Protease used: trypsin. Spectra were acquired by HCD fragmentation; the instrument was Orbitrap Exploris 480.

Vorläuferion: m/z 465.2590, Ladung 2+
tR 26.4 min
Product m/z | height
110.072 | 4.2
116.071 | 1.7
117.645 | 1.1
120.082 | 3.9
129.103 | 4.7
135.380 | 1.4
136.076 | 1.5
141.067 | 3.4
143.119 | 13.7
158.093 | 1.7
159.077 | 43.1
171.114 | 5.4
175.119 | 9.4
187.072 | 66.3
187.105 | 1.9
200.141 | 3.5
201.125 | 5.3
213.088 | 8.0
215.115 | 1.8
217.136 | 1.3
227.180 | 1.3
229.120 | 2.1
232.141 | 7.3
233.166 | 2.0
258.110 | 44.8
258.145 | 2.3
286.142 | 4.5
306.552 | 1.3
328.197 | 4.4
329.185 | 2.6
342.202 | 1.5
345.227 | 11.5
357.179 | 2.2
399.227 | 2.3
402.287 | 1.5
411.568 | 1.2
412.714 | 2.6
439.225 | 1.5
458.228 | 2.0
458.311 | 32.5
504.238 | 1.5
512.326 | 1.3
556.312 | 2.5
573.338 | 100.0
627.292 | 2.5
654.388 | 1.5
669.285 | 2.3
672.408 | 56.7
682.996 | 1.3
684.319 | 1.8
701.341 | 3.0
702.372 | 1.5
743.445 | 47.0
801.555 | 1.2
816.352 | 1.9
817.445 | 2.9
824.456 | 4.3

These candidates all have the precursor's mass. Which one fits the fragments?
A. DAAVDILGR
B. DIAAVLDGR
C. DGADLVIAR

Pick A, DAAVDILGR. How many b and y ions does each candidate match? 10 for A, 3 for B and 2 for C.

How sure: very high, 99%
Peak labels:
y5+	573.338
b2+	187.072
y6+	672.408
y7+	743.445
b3+	258.110
a2+	159.077
y4+	458.311
internal AV-CO	143.119
y3+	345.227
y1+	175.119
y2+	232.141
internal AV	171.114
internal DI-CO	201.125
internal AVD	286.142
y3-NH3+	328.197
a4+	329.185
y5-NH3+	556.312
y8-NH3++	399.227
b4+	357.179
internal DI	229.120
y2-NH3+	215.115
y1-NH3+	158.093
internal DIL	342.202